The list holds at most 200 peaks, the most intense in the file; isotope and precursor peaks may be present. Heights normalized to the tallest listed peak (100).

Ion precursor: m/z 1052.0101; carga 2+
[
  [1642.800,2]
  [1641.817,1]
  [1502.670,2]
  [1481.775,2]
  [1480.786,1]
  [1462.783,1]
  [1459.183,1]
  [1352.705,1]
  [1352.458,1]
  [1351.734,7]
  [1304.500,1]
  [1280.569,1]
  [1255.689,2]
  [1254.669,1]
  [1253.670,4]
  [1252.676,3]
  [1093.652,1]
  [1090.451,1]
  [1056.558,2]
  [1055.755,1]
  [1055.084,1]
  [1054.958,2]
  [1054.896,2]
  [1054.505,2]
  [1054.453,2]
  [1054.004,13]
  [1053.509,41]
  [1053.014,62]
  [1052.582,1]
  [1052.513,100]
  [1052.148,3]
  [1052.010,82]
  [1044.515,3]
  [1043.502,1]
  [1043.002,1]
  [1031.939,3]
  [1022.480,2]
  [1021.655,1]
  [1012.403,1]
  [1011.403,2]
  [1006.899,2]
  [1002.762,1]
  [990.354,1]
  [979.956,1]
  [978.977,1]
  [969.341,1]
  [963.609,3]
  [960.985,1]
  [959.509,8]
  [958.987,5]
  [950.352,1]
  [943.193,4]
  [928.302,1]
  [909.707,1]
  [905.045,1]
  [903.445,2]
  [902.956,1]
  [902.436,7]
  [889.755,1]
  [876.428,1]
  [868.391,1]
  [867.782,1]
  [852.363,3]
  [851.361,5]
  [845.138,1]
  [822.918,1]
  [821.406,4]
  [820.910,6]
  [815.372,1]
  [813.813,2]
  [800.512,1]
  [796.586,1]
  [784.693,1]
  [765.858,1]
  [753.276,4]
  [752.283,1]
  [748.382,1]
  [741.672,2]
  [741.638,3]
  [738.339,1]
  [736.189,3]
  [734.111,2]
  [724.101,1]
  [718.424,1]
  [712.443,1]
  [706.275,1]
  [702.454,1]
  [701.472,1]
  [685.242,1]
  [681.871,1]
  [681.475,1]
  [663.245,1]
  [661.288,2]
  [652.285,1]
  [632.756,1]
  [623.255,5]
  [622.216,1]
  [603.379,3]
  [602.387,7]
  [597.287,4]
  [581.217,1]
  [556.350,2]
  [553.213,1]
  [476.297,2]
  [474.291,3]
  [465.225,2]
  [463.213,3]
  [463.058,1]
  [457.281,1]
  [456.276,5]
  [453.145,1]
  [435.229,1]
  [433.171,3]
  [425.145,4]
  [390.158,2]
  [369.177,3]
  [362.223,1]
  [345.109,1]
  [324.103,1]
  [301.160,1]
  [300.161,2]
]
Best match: ADIYC(cam)EVC(cam)EYVVKEVVK
Match probability: 99%
Elemental formula: C93H147N21O30S2 | Calculated monoisotopic mass: 2102.0064 Da | Precursor error: -0.4 ppm | Backbone bonds with an ion: 13 of 16 | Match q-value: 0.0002 | Observed mass: 2102.006 Da
Explained peaks: 300.161 b3, 435.229 a4, 453.145 internal-YC(cam)E, 456.276 y4-H2O, 457.281 y4-H2O 13C, 463.213 b4, 474.291 y4, 602.387 y5, 623.255 b5, 701.472 y6, 752.283 b6, 800.512 y7, 815.372 b13^2, 820.910 y13^2, 821.406 y13^2 13C, 851.361 b7, 852.363 b7 13C, 902.436 y14^2, 958.987 y15^2, 963.609 y8, 978.977 b16^2, 1011.403 b8, 1012.403 b8 13C, 1043.002 precursor-H2O^2, 1043.502 precursor-H2O^2 13C, 1052.010 precursor^2, 1052.513 precursor^2 13C, 1053.014 precursor^2 13C2, 1053.509 precursor^2 13C3, 1252.676 y10, 1253.670 y10 13C, 1254.669 y10 13C2, 1351.734 y11, 1462.783 y12-H2O, 1480.786 y12

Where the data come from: The sample is from Ovis aries. Digestion protease: trypsin. Spectrometer: timsTOF Pro.